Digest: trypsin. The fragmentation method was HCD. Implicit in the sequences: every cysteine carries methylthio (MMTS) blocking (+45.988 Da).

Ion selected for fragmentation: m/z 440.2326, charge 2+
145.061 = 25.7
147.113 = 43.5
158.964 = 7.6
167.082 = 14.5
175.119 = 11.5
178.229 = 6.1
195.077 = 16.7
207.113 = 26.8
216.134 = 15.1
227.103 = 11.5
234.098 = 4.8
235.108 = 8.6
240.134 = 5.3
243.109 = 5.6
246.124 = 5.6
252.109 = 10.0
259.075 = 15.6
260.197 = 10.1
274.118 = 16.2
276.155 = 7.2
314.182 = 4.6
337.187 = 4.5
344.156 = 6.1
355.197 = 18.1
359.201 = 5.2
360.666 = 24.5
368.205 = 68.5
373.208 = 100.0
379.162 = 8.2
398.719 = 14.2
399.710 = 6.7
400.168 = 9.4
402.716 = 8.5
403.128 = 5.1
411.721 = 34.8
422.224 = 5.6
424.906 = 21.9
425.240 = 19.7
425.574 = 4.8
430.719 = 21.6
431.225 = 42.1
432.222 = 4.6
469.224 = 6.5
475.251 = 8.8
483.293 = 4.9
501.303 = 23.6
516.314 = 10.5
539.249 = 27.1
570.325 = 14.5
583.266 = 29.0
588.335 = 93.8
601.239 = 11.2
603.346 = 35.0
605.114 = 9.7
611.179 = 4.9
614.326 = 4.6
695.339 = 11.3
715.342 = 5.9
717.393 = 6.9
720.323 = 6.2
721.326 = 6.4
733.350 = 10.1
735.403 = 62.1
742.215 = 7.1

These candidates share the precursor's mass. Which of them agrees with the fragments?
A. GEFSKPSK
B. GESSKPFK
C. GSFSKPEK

C: GSFSKPEK.

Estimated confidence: 0.99
Annotated peaks:
145.061: b2
147.113: y1
207.113: internal-SF-CO
216.134: internal-SK
227.103: internal-PE
235.108: internal-SF
274.118: b3-H2O
276.155: y2
355.197: y3-H2O
359.201: y6-H2O(2+)
368.205: y6(2+)
373.208: y3
379.162: b4
402.716: y7-H2O(2+)
411.721: y7(2+)
431.225: parent-H2O(2+)
483.293: y4-H2O
501.303: y4
570.325: y5-H2O
588.335: y5
715.342: b7-H2O
717.393: y6-H2O
733.350: b7
735.403: y6